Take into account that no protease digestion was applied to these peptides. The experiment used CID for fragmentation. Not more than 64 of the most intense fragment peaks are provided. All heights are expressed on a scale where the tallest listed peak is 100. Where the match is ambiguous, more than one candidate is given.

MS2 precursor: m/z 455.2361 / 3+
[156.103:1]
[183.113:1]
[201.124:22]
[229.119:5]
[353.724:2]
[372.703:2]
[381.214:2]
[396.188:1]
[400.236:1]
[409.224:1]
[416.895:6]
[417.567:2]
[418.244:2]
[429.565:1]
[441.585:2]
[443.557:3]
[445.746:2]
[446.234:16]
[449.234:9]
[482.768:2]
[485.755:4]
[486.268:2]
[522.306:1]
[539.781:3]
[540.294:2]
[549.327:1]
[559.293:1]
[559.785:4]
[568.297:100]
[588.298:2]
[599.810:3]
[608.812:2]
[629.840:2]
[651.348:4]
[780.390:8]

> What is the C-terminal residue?
Phenylalanine (F).

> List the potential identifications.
{"DLGNEERKQKF": 0.99}

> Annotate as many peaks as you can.
353.724 = y(5)^2, 418.244 = y(6)^2, 482.768 = y(7)^2, 539.781 = y(8)^2, 568.297 = y(9)^2, 416.895 = y(10)^3, 229.119 = b(2), 599.810 = b(10)^2, 559.293 = y(9)-H2O^2, 559.785 = y(9)-NH3^2, 201.124 = a(2), 449.234 = precursor-H2O^3